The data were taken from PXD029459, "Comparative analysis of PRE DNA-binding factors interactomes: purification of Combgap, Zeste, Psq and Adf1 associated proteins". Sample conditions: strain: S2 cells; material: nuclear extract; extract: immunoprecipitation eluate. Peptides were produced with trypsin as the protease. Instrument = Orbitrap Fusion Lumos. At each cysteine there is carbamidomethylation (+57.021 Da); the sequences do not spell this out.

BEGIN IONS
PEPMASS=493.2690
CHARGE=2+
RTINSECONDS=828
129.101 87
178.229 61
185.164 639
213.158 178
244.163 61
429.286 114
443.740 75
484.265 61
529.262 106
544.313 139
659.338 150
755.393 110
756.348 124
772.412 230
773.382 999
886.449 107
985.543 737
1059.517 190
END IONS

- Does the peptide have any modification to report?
  Yep: deamidation on N5.

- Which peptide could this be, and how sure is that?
  1. VINDN[Deamidated]GKPK	99%

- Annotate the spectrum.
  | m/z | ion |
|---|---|
| 129.101 | y1-H2O |
| 185.164 | a2 |
| 213.158 | b2 |
| 244.163 | y2 |
| 429.286 | y4 |
| 443.740 | y8^2 |
| 484.265 | prec-H2O^2 |
| 544.313 | y5 |
| 659.338 | y6 |
| 756.348 | y7-NH3 |
| 773.382 | y7 |
| 886.449 | y8 |